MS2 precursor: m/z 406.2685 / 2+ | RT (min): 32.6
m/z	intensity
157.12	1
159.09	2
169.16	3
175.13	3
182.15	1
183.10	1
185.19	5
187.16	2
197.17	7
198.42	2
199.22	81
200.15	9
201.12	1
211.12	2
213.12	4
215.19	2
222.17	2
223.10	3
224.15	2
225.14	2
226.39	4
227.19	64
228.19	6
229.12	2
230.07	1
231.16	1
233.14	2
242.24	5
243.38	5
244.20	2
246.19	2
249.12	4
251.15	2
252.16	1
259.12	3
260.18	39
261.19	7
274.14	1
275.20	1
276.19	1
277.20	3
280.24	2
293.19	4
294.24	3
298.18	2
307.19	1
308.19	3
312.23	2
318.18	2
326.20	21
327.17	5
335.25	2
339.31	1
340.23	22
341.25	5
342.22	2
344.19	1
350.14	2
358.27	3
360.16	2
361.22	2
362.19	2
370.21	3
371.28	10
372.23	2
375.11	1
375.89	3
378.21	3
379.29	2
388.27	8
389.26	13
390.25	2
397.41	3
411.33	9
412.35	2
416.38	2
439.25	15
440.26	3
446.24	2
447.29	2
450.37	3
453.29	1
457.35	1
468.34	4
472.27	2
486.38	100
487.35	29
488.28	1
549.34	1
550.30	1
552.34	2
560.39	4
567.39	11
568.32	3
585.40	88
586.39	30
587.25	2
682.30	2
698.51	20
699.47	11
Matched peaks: 260.18 (y2); 389.26 (y3); 486.38 (y4); 585.40 (y5); 698.51 (y6); 227.19 (b2); 326.20 (b3); 242.24 (y2-H2O); 371.28 (y3-H2O); 468.34 (y4-H2O); 567.39 (y5-H2O); 308.19 (b3-H2O); 199.22 (a2); 390.25 (y3 13C); 487.35 (y4 13C); 586.39 (y5 13C); 699.47 (y6 13C)
Best match: IIVPEIK
Confidence: 95%
Modified residues: none
Molecular formula: C39H70N8O10
Calculated mass: 810.5215 Da
Explained intensity: 68%
Order not shown by the fragments: I6-K7

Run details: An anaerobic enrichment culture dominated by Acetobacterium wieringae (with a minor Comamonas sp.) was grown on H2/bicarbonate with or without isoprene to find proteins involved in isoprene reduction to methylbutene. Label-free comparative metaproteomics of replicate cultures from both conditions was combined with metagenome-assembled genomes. Sample conditions: organism: enrichment culture (Acetobacterium wieringae and Comamonas sp.); material: cells; medium: H2/bicarbonate minimal medium; treatment: no isoprene; time: 10 days. For digestion, trypsin was used. The instrument in this experiment was Orbitrap Fusion Lumos; ions were fragmented by HCD. Fragment masses are of low resolution, good to about 0.5 m/z.